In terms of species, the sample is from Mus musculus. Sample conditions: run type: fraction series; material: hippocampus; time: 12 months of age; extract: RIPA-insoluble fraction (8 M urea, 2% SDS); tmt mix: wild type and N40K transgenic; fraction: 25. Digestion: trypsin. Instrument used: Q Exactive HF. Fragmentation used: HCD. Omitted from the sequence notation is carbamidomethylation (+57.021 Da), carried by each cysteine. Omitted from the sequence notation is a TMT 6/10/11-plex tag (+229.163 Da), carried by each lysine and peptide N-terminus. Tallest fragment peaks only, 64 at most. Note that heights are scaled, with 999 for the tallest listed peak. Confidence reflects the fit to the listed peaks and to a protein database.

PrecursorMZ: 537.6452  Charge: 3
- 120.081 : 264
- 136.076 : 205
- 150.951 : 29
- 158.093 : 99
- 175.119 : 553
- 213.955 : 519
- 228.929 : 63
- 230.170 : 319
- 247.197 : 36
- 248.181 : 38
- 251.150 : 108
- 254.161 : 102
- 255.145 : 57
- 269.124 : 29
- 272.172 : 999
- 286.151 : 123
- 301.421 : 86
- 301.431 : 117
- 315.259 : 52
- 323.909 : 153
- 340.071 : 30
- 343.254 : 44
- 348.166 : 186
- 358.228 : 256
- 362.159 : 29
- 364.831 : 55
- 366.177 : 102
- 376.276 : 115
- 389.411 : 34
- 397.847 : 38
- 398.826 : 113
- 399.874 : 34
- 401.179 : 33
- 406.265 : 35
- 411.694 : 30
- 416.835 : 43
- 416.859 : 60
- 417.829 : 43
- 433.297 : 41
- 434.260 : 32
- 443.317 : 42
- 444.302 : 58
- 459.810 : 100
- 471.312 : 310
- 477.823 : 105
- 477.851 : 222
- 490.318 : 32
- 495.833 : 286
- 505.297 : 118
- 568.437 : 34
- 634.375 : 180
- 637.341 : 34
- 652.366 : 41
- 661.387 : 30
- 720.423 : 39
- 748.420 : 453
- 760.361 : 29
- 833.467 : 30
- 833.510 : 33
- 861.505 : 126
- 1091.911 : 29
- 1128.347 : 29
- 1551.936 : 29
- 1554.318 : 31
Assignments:
mz,ion
175.12,y1+ +R
272.17,y2+ +P
637.34,y5+ +HLD
358.23,b1+ +Q
471.31,b2+ +I
634.38,b3+ +Y
748.42,b4+ +N
861.51,b5+ +L
158.09,y1-NH3+
254.16,y2-H2O+
255.15,y2-NH3+
443.32,a2+
720.42,a4+
833.51,a5+
251.15,int(IH)
366.18,int(HLD)
136.08,immonium Y
230.17,intact tag
Best match: QIYNLIHLDPR
Posterior probability: 99%
Molecular formula: C71[13C]4H120N19[15N]O19; Calculated monoisotopic mass: 1609.9143 Da; Error: -0.3 ppm; Intensity explained: 52%; From protein: Protein fem-1 homolog B (Fem1b, Q9Z2G0)